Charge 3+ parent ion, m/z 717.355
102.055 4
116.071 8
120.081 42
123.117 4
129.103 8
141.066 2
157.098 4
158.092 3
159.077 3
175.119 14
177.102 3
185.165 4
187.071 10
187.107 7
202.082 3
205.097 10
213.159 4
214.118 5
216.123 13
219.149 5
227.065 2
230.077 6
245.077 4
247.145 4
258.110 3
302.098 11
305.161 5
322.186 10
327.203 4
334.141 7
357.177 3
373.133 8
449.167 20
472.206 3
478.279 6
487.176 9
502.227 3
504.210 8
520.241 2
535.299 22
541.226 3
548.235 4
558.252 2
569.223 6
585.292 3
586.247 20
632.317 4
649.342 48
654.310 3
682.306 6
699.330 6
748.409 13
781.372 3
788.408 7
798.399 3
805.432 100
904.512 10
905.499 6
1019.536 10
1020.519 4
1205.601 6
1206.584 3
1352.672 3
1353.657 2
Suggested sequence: NDE(me)NVLVFGEDVGVNGGVFR - 80%; or ND(me)ENVLVFGEDVGVNGGVFR - 5%
Source protein: Pyruvate dehydrogenase E1 component subunit beta (pdhB, P21882)
Location: 20-39
Species: Bacillus subtilis
Observed mass: 2149.043 Da
Fragment matches, taking the likeliest candidate:
m/z 175.119: y1
m/z 322.186: y2
m/z 478.279: y4
m/z 535.299: y5
m/z 649.342: y6
m/z 748.409: y7
m/z 805.432: y8
m/z 1019.536: y10
m/z 1205.601: y12
m/z 1352.672: y13
m/z 230.077: b2
m/z 373.133: b3
m/z 487.176: b4
m/z 586.247: b5
m/z 699.330: b6
m/z 798.399: b7
m/z 158.092: y1-NH3
m/z 305.161: y2-NH3
m/z 632.317: y6-NH3
m/z 788.408: y8-NH3
m/z 569.223: b5-NH3
m/z 682.306: b6-NH3
m/z 781.372: b7-NH3
m/z 202.082: a2
m/z 558.252: a5
m/z 129.103: int(VG-CO)
m/z 157.098: int(VG)
m/z 159.077: int(GE-CO)
m/z 177.102: int(FG-CO)
m/z 185.165: int(VL-CO)
m/z 187.071: int(GE)
m/z 205.097: int(FG)
m/z 213.159: int(VL)
m/z 214.118: int(NV)
m/z 219.149: int(VF-CO)
m/z 227.065: int(ED-H2O)
m/z 245.077: int(ED)
m/z 247.145: int(VF)
m/z 258.110: int(E(me)N)
m/z 302.098: int(GED)
m/z 327.203: int(NVL)
m/z 334.141: int(FGE)
m/z 357.177: int(E(me)NV)
m/z 449.167: int(FGED)
m/z 472.206: int(DE(me)NV)
m/z 102.055: imm(E)
m/z 120.081: imm(F)

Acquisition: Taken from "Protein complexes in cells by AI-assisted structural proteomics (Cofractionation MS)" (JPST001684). The analysed material came from Bacillus subtilis subsp. subtilis str. 168. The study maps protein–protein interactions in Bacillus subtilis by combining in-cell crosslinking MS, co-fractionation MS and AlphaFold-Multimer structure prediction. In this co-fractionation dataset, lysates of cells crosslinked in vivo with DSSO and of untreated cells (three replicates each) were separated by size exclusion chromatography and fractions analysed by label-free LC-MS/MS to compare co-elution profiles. Digestion protease: trypsin. Mass spectrometer: Q Exactive.